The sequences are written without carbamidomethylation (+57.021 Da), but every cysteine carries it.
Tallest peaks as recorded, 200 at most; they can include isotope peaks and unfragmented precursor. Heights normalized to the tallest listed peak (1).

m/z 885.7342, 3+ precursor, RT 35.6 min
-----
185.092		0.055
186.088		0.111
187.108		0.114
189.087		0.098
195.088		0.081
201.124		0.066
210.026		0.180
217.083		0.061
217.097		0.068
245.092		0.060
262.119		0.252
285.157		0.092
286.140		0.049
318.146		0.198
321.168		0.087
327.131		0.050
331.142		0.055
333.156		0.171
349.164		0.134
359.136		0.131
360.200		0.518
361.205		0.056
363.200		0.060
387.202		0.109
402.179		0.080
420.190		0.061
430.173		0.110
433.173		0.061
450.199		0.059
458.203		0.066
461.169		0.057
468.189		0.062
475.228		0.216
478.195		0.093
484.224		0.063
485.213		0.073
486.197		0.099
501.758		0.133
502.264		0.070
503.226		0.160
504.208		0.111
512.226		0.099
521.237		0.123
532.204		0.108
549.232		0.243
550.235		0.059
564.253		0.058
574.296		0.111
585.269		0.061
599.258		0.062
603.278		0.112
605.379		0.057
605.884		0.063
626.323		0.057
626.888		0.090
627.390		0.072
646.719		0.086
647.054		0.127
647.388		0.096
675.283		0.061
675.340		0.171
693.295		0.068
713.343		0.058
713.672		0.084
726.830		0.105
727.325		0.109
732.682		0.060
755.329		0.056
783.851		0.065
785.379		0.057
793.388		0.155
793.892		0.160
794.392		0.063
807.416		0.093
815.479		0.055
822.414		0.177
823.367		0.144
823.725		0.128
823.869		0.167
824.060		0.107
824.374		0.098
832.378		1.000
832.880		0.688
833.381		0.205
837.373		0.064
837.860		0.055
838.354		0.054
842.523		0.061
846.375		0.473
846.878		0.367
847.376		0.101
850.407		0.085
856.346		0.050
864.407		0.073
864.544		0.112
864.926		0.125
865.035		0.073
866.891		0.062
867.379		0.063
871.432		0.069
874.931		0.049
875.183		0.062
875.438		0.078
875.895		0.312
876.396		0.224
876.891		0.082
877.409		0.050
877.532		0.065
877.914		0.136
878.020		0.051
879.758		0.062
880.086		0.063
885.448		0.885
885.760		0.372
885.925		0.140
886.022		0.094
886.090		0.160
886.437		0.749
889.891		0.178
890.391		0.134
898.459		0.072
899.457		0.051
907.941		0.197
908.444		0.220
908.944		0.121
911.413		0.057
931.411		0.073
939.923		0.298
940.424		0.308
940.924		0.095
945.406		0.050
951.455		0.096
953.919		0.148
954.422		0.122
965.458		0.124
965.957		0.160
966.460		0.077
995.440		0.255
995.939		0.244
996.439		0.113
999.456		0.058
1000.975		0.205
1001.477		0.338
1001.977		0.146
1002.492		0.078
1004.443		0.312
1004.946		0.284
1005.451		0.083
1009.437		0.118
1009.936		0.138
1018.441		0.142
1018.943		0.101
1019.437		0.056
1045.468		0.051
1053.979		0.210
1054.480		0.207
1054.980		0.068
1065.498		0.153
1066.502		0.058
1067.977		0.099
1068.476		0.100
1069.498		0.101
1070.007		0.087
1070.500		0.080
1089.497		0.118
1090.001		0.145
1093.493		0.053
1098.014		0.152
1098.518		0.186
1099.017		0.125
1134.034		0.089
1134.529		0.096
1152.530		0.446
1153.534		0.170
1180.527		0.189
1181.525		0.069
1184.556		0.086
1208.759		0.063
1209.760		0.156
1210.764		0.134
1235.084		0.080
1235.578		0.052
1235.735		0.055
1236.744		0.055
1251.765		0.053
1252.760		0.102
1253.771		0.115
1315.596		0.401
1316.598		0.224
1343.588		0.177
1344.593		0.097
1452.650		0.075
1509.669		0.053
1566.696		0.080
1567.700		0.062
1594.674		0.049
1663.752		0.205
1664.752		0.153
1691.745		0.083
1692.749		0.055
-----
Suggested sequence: TSFNAVEGAS(fo)PGGHYSNEFTVDNAR (0.55)
Peak annotations:
  189.087 b2+
  285.157 NAV internal
  286.140 VEG internal
  318.146 b3-H2O+
  327.131 S(fo)PGG internal
  333.156 FNA internal
  349.164 PGGH internal
  360.200 y3+
  361.205 y3+ iso1
  420.190 SFNA internal
  433.173 b4-NH3+
  450.199 b4+
  458.203 y4-NH3+
  475.228 y4+
  478.195 SNEF internal
  503.226 b5-H2O+
  504.208 b5-NH3+
  512.226 PGGHY internal
  521.237 b5+
  574.296 y5+
  599.258 PGGHYS internal
  603.278 b6-NH3+
  675.340 y6+
  726.830 y12++
  727.325 y12++ iso1
  783.851 y14++
  822.414 y7+
  823.367 y15-H2O++
  823.869 y15-NH3++
  824.374 y15-NH3++ iso1
  832.378 y15++
  832.880 y15++ iso1
  833.381 y15++ iso2
  889.891 y16++
  890.391 y16++ iso1
  945.406 y18-NH3++
  951.455 y8+
  953.919 y18++
  954.422 y18++ iso1
  1009.437 y19-H2O++
  1009.936 y19-H2O++ iso1
  1018.441 y19++
  1018.943 y19++ iso1
  1019.437 y19++ iso2
  1065.498 y9+
  1066.502 y9+ iso1
  1067.977 y20++
  1068.476 y20++ iso1
  1089.497 b11+
  1152.530 y10+
  1153.534 y10+ iso1
  1315.596 y11+
  1316.598 y11+ iso1
  1452.650 y12+
  1509.669 y13+
  1566.696 y14+
  1567.700 y14+ iso1
  1663.752 y15+
  1664.752 y15+ iso1

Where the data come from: This one is from Candidatus Nitrospira inopinata. Proteolytic enzyme: trypsin. MS instrument: Q Exactive HF | fragmentation: HCD.